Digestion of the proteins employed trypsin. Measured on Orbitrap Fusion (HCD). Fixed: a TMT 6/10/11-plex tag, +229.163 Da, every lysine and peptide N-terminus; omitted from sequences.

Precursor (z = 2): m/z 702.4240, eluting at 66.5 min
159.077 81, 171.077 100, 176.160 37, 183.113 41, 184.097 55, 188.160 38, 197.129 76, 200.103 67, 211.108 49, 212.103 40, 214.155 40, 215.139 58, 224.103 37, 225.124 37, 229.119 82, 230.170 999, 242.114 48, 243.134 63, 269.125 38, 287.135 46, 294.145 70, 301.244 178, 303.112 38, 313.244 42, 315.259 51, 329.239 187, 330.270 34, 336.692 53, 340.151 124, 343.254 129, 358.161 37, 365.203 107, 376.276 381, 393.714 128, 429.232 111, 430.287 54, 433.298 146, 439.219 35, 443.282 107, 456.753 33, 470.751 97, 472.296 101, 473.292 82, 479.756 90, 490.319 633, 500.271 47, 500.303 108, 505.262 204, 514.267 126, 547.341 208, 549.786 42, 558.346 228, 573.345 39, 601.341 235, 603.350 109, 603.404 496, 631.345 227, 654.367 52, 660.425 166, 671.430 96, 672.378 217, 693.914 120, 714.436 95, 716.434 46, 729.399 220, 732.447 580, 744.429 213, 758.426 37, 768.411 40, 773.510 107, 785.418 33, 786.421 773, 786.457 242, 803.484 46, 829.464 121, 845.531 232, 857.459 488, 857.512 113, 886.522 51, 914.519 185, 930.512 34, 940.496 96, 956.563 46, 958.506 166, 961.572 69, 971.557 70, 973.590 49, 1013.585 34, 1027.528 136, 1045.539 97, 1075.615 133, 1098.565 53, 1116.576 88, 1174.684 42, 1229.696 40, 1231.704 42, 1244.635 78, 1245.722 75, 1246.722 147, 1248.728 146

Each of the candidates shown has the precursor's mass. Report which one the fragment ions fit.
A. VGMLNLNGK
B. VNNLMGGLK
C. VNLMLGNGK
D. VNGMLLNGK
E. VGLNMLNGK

VNGMLLNGK, candidate D. b and y ions matched in the spectrum: 9 for A, 6 for B, 9 for C, 14 for D and 9 for E.

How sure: very strong
Fragment annotation:
cleaved tag: 230.17
a1: 301.24
b1: 329.24
y1: 376.28
y2: 433.30
b2: 443.28
b3: 500.30
y3: 547.34
a4: 603.35
b4: 631.35
y4: 660.43
precursor-17(2+): 693.91
a5: 716.43
b5: 744.43
y5: 773.51
b6: 857.51
y7: 961.57
b7: 971.56
y8: 1075.62